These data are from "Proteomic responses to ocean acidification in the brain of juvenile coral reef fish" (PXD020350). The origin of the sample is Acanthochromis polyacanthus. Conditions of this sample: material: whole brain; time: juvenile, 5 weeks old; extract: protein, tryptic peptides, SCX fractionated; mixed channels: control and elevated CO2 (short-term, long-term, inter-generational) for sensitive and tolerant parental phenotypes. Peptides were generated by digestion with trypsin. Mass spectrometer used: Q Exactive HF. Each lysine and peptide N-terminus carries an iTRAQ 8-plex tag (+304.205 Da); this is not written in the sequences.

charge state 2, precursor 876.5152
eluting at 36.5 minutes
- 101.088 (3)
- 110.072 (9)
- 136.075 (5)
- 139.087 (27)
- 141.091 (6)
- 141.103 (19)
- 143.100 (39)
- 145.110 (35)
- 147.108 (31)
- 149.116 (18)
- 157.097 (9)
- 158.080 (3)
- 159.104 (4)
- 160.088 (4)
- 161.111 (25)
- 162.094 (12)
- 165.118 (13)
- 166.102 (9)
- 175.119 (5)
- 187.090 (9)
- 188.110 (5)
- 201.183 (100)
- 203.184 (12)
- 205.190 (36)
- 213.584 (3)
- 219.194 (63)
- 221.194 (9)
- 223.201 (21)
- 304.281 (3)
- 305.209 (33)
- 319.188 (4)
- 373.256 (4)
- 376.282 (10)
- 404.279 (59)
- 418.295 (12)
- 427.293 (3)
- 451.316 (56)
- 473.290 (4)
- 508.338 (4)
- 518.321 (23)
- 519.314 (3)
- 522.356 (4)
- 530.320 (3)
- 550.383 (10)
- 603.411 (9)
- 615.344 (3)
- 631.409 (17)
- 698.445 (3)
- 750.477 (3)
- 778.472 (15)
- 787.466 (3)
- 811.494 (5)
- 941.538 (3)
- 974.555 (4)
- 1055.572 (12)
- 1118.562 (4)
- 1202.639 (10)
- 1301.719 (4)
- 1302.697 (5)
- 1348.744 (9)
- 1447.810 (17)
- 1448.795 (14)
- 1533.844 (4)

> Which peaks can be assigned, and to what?
y1 (451.316) | y2 (550.383) | y4 (811.494) | y5 (974.555) | y8 (1348.744) | b1 (404.279) | b2 (518.321) | b3 (631.409) | b4 (778.472) | b5 (941.538) | b6 (1055.572) | b7 (1202.639) | b8 (1301.719) | a1 (376.282) | a3 (603.411) | a4 (750.477) | Imm-Y (136.075) | cleaved tag (305.209)

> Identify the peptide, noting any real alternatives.
VNLFYNFVK [firm]